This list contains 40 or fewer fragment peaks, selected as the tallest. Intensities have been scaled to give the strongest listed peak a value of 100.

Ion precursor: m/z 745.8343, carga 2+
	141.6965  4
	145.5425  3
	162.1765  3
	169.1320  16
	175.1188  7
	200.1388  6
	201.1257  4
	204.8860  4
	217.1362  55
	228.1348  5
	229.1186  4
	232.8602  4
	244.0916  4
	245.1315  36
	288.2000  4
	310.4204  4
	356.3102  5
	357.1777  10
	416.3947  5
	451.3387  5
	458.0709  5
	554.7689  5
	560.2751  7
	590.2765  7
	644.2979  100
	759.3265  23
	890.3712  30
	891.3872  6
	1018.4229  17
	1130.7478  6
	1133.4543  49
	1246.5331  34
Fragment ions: y1 at 175.1188; y5 at 644.2979; y6 at 759.3265; y7 at 890.3712; y8 at 1018.4229; y9 at 1133.4543; y10 at 1246.5331; b2 at 245.1315; a2 at 217.1362; internal LD at 229.1186; internal DQ at 244.0916; internal LDQ at 357.1777
Peptide matches:
1. IMLDQMDPEQDR: 99%
Modifications: none
Precursor mass error: -0.0 ppm
Share of listed intensity explained: 78%
Backbone bonds with an ion: 7 of 11
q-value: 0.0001
Protein match: DNA replication licensing factor MCM3 (MCM3, P25205)
Location: 484-495
Species: Homo sapiens
Specificity: one end was not made by the enzyme
Order not shown by the fragments: I1-M2, P8-D11

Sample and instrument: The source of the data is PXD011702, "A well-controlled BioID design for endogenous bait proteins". This one is from Homo sapiens. Protease used: trypsin. Measurements were performed with Q Exactive as the instrument. Multiply charged fragments may be listed at their singly charged m/z, since the data were charge-deconvoluted.